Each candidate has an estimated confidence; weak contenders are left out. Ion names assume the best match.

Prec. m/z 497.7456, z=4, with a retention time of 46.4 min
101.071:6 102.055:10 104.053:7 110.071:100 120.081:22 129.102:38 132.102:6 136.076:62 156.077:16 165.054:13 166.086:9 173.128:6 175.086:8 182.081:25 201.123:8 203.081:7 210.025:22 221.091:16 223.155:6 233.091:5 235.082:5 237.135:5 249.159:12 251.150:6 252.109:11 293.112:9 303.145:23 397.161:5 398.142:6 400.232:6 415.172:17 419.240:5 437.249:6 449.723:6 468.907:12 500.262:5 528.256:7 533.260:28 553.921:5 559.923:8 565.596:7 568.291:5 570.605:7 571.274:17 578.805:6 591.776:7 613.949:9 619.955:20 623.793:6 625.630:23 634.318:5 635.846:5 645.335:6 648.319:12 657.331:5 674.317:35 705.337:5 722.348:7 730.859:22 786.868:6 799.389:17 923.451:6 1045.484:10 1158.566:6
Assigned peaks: y1 +F at 166.09, y2 +H at 303.15, y10++ at 623.79, y11++ +T at 674.32, y12++ +I at 730.86, y13++ +H at 799.39, y13+++ at 533.26, y14+++ +N at 571.27, y15+++ +Y at 625.63, b4 at 528.26, y12-NH3++ at 722.35, a2 at 249.16, a4 at 500.26, int(HI-CO) at 223.16, int(HI) at 251.15, int(NH) at 252.11, int(YNH) at 415.17, Q immonium at 101.07, E immonium at 102.06, H immonium at 110.07, F immonium at 120.08, Y immonium at 136.08
Possible sequences:
- IYNHITTRVNSEQEHF, 99%
Modifications: none; Chemical formula: C87H130N26O28; Precursor mass error: -0.8 ppm; Share of listed intensity explained: 54%; Backbone bonds with an ion: 8 of 15; Species: Homo sapiens; Residues whose order the peaks leave open: T7-E14

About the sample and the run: Organism(s): Homo sapiens. Recorded for this sample: material: prefrontal cortex, sarkosyl-insoluble filament extract; clinical group: FTLD-TDP type C; extract: sarkosyl-insoluble, chymotrypsin digest; fraction: 4. The proteins underwent chymotrypsin digestion. Recorded with HCD fragmentation (instrument: Q Exactive Plus).